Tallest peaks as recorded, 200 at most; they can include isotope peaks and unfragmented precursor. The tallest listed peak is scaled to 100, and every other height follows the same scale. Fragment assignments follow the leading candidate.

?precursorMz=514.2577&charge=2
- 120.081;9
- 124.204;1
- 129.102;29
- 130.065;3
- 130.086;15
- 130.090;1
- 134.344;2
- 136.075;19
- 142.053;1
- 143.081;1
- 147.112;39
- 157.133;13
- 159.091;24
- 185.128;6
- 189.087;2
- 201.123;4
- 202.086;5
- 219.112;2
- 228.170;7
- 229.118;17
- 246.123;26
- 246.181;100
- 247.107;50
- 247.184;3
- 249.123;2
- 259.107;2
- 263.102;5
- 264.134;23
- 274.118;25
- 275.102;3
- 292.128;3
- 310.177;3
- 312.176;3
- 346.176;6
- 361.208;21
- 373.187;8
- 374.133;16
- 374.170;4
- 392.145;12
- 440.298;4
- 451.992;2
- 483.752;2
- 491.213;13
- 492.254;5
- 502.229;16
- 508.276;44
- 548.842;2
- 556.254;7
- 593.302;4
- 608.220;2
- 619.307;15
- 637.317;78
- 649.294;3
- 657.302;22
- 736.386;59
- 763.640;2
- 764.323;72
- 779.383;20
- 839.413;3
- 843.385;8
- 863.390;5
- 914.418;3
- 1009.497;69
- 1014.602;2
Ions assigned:
y1 +K: 147.112
y2 +V: 246.181
y3 +D: 361.208
y4 +F: 508.276
y5 +E: 637.317
y6 +V: 736.386
b2 +QY: 292.128
y1-H2O: 129.102
y1-NH3: 130.086
y2-H2O: 228.170
y5-H2O: 619.307
b2-H2O: 274.118
b2-NH3: 275.102
b3-H2O: 373.187
b3-NH3: 374.170
b4-H2O: 502.229
b5-H2O: 649.294
b6-H2O: 764.323
b7-H2O: 863.390
a2: 264.134
internal VE-CO: 201.123
internal VE: 229.118
internal FD: 263.102
internal EFD-H2O: 374.133
internal EFD: 392.145
internal VEFD: 491.213
immonium F: 120.081
immonium Y: 136.075
y2 isotope: 247.184
What it could be:
#1 QYVEFDVK	0.99
Mods: none
Molecular formula: C48H70N10O15
Monoisotopic mass: 1026.5022 Da
Share of listed intensity explained: 68%
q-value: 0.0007
Residues the ladder does not order: Q1-Y2

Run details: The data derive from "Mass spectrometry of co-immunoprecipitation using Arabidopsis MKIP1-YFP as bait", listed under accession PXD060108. Species: Arabidopsis thaliana. The sample: strain: Col-0; extract: anti-YFP co-immunoprecipitate. Digestion protease: trypsin. MS used: Q Exactive. Where isotope peaks gave a fragment's charge, it was converted to its singly charged m/z.